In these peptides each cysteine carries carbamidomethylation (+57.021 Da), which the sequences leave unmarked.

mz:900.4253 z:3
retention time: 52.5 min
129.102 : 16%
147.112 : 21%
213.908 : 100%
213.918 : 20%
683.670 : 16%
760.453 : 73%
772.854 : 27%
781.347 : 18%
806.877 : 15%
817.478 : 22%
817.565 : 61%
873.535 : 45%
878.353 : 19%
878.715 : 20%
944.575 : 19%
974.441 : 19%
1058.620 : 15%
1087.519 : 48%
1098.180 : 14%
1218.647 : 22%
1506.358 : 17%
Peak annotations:
| m/z | ion |
|---|---|
| 760.453 | y7 |
| 1087.519 | b10 |
| 873.535 | y8 |
| 1218.647 | y11 |
| 147.112 | y1 |
| 878.353 | b15^2+ |
| 944.575 | y9 |
| 974.441 | b9 |
| 781.347 | y21^3+ |
| 129.102 | b2^2+ |
| 806.877 | y14^2+ |
| 1058.620 | y10 |
Best hit: KKTDDDAEAICSM(ox)CNALTTAQIVK
Certainty: 90%
Not ruled out: none close
Modifications: oxidation on M13
Precursor error: -2.6 ppm
Cleavages seen: 10 of 23
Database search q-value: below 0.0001
Source protein: Unconventional myosin-Va (Myo5a, Q99104)
Protein's organism: Mus musculus
Order taken from the database: D4-A9, C11-M13, T18-V23

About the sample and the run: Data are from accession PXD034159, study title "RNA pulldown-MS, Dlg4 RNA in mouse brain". The sample was obtained from Mus musculus. Sample details: material: brain lysate; extract: RNA pulldown eluate (biotin elution). The proteins had been digested by trypsin. Data were collected on Q Exactive HF.